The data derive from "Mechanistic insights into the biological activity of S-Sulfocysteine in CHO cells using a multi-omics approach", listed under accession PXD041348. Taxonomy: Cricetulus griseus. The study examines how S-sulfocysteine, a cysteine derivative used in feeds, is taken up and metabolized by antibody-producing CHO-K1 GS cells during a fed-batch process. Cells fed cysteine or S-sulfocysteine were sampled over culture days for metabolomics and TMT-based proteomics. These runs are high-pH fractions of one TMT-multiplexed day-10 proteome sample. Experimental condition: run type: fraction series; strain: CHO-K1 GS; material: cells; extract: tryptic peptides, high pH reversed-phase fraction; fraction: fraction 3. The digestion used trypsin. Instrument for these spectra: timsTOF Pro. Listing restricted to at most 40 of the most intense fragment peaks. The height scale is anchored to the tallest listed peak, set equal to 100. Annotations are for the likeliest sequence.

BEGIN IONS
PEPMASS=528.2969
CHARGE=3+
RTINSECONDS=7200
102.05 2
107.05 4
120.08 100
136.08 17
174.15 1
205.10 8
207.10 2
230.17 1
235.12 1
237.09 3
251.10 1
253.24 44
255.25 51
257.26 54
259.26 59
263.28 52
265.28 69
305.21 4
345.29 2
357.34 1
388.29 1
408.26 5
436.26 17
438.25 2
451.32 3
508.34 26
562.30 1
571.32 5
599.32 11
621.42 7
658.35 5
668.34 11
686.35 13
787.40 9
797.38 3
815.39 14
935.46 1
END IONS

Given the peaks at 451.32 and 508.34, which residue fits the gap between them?
They sit 57.02 apart, and that matches glycine (G) (residue mass 57.02).

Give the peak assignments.
imm F	120.08
y2	508.34
imm Y	136.08
b1	436.26
b4	815.39
b3	686.35
b3-H2O	668.34
b2	599.32
a4	787.40
y3	621.42
a1	408.26
a2	571.32
a3	658.35
intact tag	305.21
y1	451.32
b4-H2O	797.38

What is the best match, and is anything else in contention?
[+304.2071]-MYSEFLGK[+304.2071], probability 99%

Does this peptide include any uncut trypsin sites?
No site was missed.

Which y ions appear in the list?
y1, y2 and y3.

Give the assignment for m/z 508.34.
The signal at m/z 508.34 is annotated y2: the last 2 residues (GK), charge 1+.